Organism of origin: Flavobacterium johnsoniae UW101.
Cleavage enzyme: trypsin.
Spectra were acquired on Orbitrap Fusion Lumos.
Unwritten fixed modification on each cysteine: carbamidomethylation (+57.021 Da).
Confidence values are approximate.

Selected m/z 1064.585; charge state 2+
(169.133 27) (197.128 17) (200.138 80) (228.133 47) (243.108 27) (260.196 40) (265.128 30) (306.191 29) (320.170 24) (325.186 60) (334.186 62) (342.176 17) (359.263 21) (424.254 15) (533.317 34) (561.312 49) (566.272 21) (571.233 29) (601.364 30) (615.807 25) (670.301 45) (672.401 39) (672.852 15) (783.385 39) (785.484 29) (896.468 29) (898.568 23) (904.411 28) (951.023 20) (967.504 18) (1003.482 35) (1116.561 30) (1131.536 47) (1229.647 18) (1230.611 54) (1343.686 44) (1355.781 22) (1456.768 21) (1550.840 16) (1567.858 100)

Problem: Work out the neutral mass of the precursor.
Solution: In daltons, 2127.155, from (m/z − 1.00728) × 2.

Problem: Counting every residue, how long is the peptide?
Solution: Peptide length = 19 residues.

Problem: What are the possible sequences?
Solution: NLPVHPDTQEVLLANQVLK (0.99)

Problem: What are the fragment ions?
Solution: 1567.858 = y14; 200.138 = a2; 334.186 = int. PVH; 325.186 = b3; 1230.611 = b11; 561.312 = b5; 1131.536 = b10; 228.133 = b2; 670.301 = int. PDTQEV; 1343.686 = b12; 260.196 = y2; 672.401 = y6; 533.317 = a5; 601.364 = y5; 571.233 = int. PDTQE; 785.484 = y7; 169.133 = int. PV-CO; 243.108 = int. NQ; 615.807 = b11^2; 898.568 = y8; 1355.781 = y12; 1456.768 = b13; 359.263 = y3; 566.272 = b10^2; 951.023 = y17^2; 197.128 = int. PV; 342.176 = int. NQV; 1550.840 = y14-NH3; 424.254 = b4

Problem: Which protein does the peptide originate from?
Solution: DUF4861 domain-containing protein (Fjoh_4229, A5FC29), residues 128 to 146.

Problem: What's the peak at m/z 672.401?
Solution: The identity of the m/z 672.401 peak is y6: the last 6 residues (ANQVLK), charge 1+.

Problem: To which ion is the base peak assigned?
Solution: What appears at m/z 1567.858 is y14, namely the last 14 residues (PDTQEVLLANQVLK), charge 1+.

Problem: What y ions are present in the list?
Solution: y2, y3, y5, y6, y7, y8, y12, y14 and y17.